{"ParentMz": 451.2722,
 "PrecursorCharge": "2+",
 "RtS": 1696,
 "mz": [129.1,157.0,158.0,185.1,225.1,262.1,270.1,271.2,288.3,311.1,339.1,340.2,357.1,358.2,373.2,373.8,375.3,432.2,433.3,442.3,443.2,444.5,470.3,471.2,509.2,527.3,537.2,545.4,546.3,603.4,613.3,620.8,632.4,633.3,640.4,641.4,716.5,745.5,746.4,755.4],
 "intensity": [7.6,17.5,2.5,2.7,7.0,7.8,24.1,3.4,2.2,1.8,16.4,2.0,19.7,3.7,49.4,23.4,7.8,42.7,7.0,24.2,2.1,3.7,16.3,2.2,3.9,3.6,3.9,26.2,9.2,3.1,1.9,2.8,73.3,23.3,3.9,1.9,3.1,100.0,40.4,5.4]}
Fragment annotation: y2 = 262.1, y3 = 375.3, y4 = 432.2, y5 = 545.4, y6 = 632.4, y7 = 745.5, y7²⁺ = 373.2, b2 = 157.0, b3 = 270.1, b4 = 357.1, b5 = 470.3, b7 = 640.4, b8 = 755.4, b4-H2O = 339.1, prec-H2O²⁺ = 442.3, y4 iso1 = 433.3, b5 iso1 = 471.2, y5 iso1 = 546.3, y6 iso1 = 633.3, b7 iso1 = 641.4, y7 iso1 = 746.4
Candidates:
- GVISLGLDK, 99%
Molecular formula: C40H72N10O13 | Precursor error: +2.0 ppm | Intensity explained: 86% | Species: Eubacterium limosum | Neutral mass: 900.530 Da

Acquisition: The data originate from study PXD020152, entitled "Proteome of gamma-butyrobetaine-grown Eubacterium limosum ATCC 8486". Material from Eubacterium limosum was analysed. Recorded for this sample: strain: ATCC 8486; genome: CP019962.1; material: cells; treatment: gamma-butyrobetaine as growth substrate; dose: 50 mM; medium: defined anaerobic low salt medium. The protein sample was treated with trypsin for digestion. Instrument for these spectra: Orbitrap Fusion. Fragment m/z values are accurate only to about 0.5.